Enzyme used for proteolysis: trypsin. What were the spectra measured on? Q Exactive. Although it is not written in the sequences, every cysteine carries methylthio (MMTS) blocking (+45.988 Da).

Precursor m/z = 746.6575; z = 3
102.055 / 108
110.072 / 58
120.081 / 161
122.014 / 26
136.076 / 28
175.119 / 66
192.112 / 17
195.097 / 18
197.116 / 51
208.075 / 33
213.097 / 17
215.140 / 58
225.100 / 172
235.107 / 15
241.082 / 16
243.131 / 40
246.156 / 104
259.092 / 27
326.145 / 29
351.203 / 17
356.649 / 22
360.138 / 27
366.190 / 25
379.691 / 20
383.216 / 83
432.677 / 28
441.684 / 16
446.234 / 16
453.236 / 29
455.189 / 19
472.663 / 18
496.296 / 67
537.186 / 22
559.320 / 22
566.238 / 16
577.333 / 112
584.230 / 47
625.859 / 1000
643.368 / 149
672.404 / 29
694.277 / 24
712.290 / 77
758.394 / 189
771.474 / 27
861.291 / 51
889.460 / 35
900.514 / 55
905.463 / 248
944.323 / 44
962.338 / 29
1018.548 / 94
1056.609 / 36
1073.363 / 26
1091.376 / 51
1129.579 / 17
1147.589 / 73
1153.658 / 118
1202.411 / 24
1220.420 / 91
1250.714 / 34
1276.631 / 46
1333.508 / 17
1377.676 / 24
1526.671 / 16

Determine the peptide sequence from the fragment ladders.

Precursor (3+) at m/z 746.6575: neutral mass 2236.951 Da.

Reading the y ions from the C-terminus, with water plus a proton (19.018) as the start:
y1 175.119: +156.101 = R
y2 246.156: +71.037 = A
y3 383.216: +137.060 = H
y4 496.296: +113.080 = L/I
y5 643.368: +147.072 = F
y6 758.394: +115.026 = D
y7 905.463: +147.069 = F
y8 1018.548: +113.085 = L/I
y9 1147.589: +129.041 = E
y10 1276.631: +129.042 = E
y11 1377.676: +101.045 = T
y12 1526.671: +148.995 = C(+45.99)
From the last y ion to the whole peptide (MH+): 711.29 = a stretch of undetermined residues

In the b series, reading runs from the N-terminus and begins at a proton (1.007):
b2 225.100: +224.093 = possibly H + S (order not shown)
b3 326.145: +101.045 = T
b4 455.189: +129.044 = E
b5 584.230: +129.041 = E
b6 712.290: +128.060 = Q
b7 861.291: +149.001 = C(+45.99)
b8 962.338: +101.047 = T
b9 1091.376: +129.038 = E
b10 1220.420: +129.044 = E
b11 1333.508: +113.088 = L/I

These singly charged ions give only part of the sequence: {224.093}TEEQCTEELFDFLHAR. L is written for L/I.

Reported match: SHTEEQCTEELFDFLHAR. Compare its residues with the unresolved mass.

224.093: SH, 224.091 by calculation
The whole peptide comes to 2236.952 Da, against 2236.951 measured.

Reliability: 99%
Marked peaks: [(175.119, "y1"), (246.156, "y2"), (383.216, "y3"), (192.112, "y3++"), (496.296, "y4"), (643.368, "y5"), (758.394, "y6"), (905.463, "y7"), (453.236, "y7++"), (1018.548, "y8"), (1147.589, "y9"), (1276.631, "y10"), (1377.676, "y11"), (1526.671, "y12"), (225.100, "b2"), (326.145, "b3"), (455.189, "b4"), (584.230, "b5"), (712.290, "b6"), (356.649, "b6++"), (861.291, "b7"), (962.338, "b8"), (1091.376, "b9"), (1220.420, "b10"), (1333.508, "b11"), (366.190, "y3-NH3"), (1129.579, "y9-H2O"), (694.277, "b6-H2O"), (944.323, "b8-H2O"), (472.663, "b8-H2O++"), (1073.363, "b9-H2O"), (537.186, "b9-H2O++"), (1202.411, "b10-H2O"), (241.082, "EE-H2O internal"), (259.092, "EE internal"), (360.138, "TEE internal"), (102.055, "imm E"), (110.072, "imm H"), (120.081, "imm F")]
Probable co-eluting peptide: ELPPGVEVLLAEAR, 2+, precursor 746.92. Ions: y4 446.234, y5 559.320, y6 672.404, y7 771.474, y8 900.514, y10 1056.609, y11 1153.658, y12 1250.714